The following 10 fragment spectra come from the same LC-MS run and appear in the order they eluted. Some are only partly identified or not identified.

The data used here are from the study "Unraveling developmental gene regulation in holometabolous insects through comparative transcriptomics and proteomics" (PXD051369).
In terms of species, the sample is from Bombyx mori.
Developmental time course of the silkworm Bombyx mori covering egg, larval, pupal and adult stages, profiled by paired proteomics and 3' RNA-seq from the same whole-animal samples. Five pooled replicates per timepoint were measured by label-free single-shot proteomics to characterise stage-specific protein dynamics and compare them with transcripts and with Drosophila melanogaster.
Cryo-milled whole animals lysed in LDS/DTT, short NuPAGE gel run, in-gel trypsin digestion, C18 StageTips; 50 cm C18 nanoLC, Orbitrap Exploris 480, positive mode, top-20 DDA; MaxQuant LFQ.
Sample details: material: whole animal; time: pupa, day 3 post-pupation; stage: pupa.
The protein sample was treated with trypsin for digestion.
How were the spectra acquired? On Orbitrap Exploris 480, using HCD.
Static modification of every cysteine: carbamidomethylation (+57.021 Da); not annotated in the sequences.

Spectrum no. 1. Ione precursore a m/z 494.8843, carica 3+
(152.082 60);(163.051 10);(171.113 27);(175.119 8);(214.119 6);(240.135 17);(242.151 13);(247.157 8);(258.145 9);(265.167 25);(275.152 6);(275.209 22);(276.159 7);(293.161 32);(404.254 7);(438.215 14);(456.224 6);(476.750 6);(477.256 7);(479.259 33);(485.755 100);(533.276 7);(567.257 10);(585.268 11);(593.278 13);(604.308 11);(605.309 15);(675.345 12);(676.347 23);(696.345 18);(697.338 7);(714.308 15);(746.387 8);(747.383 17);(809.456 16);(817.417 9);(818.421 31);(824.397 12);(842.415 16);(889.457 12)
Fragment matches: {"y2": 276.159, "y5": 593.278, "y2-H2O": 258.145}
Proposed peptide: TNHSSFSESTEEK [60%]
Probable co-eluting peptide: VAAAAAETQR/2 at m/z 494.26, with b2 171.113, y1 175.119, b3 242.151, y5 604.308, y6 675.345, y8 817.417

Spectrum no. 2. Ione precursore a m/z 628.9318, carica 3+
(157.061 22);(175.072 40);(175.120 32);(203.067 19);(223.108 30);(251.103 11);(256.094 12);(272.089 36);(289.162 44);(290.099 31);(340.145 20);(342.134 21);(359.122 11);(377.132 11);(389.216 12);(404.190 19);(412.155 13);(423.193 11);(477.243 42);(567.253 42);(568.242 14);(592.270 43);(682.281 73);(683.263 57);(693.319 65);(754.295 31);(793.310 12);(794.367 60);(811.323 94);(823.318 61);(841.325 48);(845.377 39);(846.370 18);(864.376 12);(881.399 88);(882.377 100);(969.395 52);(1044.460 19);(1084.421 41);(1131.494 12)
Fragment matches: {"y1": 175.120, "y4": 477.243, "y5": 592.270, "y6": 693.319, "y7": 794.367, "y8": 881.399, "y9": 1044.460, "y10": 1131.494, "b3": 340.145, "b7": 683.263, "b7++": 342.134, "b8": 754.295, "b9": 841.325, "y8-NH3": 864.376, "b9-H2O": 823.318, "int SY-CO": 223.108, "int SY": 251.103}
Proposed peptide: AMHGGNDASYSTTDNSTR [99%]

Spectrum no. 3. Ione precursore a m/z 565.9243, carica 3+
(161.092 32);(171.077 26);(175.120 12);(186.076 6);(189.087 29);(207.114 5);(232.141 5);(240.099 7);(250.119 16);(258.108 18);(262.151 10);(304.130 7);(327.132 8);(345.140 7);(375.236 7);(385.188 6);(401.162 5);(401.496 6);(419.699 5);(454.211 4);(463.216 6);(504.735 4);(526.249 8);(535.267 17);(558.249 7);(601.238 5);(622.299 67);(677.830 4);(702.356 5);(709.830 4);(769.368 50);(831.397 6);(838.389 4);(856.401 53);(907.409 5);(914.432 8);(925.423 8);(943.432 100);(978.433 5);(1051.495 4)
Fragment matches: {"y1": 175.120, "y2": 232.141, "y6": 702.356, "y7": 831.397, "y8": 978.433, "y9++": 558.249, "y12++": 709.830, "y8-CH4SO": 914.432, "y9-CH4SO": 1051.495, "y9-CH4SO++": 526.249, "y12-CH4SO++": 677.830, "a2": 250.119}
Proposed peptide: NYGFVHM(ox)ENEQVGR [90%]
Probable co-eluting peptide: STSSFSCLSR/2 at m/z 566.26, with b2 189.087, y2 262.151, y3 375.236, y4 535.267, y5 622.299, y6 769.368, y7 856.401, y8 943.432

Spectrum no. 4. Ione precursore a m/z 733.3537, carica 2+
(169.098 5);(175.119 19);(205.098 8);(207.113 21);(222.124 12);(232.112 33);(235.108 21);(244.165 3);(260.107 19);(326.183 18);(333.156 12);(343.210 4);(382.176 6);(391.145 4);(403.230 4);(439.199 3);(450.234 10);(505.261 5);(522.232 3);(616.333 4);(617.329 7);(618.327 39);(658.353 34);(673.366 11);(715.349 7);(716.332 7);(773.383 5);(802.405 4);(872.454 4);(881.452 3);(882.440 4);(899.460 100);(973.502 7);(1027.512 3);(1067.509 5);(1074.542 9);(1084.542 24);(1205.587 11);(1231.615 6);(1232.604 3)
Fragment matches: {"y1": 175.119, "y3": 403.230, "y6": 673.366, "y7": 802.405, "y8": 899.460, "y8++": 450.234, "y9": 1027.512, "y10": 1084.542, "y11": 1231.615, "b2": 235.108, "b3": 382.176, "b4": 439.199, "y8-H2O": 881.452, "y8-NH3": 882.440, "y9-H2O++": 505.261, "y10-NH3": 1067.509, "a2": 207.113, "int FG": 205.098, "int FGQ": 333.156}
Proposed peptide: AYFGQPEGNVVER [90%]

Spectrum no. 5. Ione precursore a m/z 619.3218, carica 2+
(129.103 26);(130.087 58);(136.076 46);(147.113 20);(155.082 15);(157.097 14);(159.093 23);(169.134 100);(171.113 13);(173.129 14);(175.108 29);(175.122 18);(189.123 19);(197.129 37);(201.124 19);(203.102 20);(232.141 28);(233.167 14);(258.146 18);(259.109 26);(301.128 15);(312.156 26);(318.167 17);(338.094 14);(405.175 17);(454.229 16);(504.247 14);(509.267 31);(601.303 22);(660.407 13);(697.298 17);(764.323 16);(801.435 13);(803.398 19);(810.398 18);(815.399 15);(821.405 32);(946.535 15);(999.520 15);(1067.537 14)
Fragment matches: {"y1": 175.122, "y2": 232.141, "b2": 301.128, "imm. W": 159.093}
Proposed peptide: WNVAVAHIDGR [45%]

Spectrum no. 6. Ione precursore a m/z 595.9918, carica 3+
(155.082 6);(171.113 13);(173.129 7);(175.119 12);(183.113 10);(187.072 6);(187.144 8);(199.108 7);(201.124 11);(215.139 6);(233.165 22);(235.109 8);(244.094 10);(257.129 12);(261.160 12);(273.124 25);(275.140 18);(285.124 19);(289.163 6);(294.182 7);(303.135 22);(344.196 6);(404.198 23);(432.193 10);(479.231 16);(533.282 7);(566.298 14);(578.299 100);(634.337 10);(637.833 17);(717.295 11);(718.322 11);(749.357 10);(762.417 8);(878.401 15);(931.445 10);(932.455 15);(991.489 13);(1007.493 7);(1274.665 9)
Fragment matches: {"y6": 762.417, "y8": 1007.493, "y11": 1274.665, "y11++": 637.833, "b2": 201.124, "b2-H2O": 183.113, "a2": 173.129}
Proposed peptide: VTIPTPGIMNPNEFKK [90%]

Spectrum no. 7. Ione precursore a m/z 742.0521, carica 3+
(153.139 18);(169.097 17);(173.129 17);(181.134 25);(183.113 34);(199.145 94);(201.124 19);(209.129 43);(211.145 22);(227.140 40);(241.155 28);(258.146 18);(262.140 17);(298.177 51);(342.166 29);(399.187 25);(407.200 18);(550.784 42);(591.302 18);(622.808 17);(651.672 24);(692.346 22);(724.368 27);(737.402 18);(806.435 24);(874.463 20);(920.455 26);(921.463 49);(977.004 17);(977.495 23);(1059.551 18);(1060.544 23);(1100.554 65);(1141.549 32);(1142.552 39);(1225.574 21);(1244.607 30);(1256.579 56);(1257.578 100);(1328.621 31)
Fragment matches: {"y3": 407.200, "y16++": 977.004, "b2": 201.124, "b7": 724.368, "y2-H2O": 258.146, "y9-NH3": 1142.552, "b2-H2O": 183.113, "a2": 173.129}
Proposed peptide: ISAPAFHANRPFVYFVMEK [60%]

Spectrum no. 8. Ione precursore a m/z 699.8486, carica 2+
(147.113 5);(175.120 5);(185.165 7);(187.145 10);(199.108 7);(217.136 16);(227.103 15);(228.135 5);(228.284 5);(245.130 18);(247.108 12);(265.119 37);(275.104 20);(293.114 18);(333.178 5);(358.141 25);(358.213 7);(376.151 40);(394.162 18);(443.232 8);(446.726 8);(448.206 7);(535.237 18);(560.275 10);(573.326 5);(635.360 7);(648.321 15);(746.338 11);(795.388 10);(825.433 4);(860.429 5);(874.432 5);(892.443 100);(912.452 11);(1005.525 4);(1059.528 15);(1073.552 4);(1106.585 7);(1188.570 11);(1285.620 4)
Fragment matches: {"y1": 147.113, "y3": 333.178, "y4": 448.206, "y5": 535.237, "y6": 648.321, "y7": 795.388, "y8": 892.443, "y8++": 446.726, "y9": 1005.525, "y10": 1106.585, "b2": 293.114, "b3": 394.162, "y8-H2O": 874.432, "b2-H2O": 275.104, "b3-H2O": 376.151, "a2": 265.119, "int PF-CO": 217.136, "int PF": 245.130, "int IPF": 358.213, "int PFLSD": 560.275}
Proposed peptide: EYTIPFLSDADK [90%]

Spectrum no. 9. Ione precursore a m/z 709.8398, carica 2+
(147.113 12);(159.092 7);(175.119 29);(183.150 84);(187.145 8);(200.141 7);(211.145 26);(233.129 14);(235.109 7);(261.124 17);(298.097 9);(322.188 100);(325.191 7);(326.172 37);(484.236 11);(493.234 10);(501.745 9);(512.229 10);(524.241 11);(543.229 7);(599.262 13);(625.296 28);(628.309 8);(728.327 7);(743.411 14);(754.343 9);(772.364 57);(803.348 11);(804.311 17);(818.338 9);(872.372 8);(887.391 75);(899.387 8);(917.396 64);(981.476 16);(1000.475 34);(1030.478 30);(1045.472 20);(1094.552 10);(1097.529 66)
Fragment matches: {"y1": 147.113, "y6": 818.338, "y8": 1045.472, "y10++": 628.309, "b2": 261.124, "y6-CH4SO": 754.343, "y8-CH4SO": 981.476, "y9-CH4SO": 1094.552, "a2": 233.129}
Proposed peptide: YPINLDDFM(ox)FK [90%]
Probable co-eluting peptide: ITCHSFGNLPLDFTSDFR/3 at m/z 709.67, with y1 175.119, y2 322.188, b4 512.229, b5 599.262, y5 625.296, y6 772.364, b7 803.348, y7 887.391, b8 917.396, y8 1000.475, b9 1030.478, y9 1097.529

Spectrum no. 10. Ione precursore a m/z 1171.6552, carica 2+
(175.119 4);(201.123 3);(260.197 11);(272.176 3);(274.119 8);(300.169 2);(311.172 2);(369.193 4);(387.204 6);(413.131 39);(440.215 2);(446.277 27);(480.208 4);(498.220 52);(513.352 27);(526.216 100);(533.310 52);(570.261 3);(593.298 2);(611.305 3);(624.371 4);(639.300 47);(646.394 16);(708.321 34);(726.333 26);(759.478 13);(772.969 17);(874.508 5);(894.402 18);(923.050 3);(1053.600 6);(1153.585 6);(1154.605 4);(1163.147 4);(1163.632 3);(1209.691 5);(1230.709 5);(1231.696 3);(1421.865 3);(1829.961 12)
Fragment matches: {"y9": 1053.600, "y11": 1209.691, "y13": 1421.865, "parent-NH3++": 1163.147}
Proposed peptide: GPLDPNVEVIVGVPAIYLSYVK [60%]; else DSALALTAALGIRSIFTTRAHR with an M+1 precursor [15%]
More than one sequence is compatible with the scan.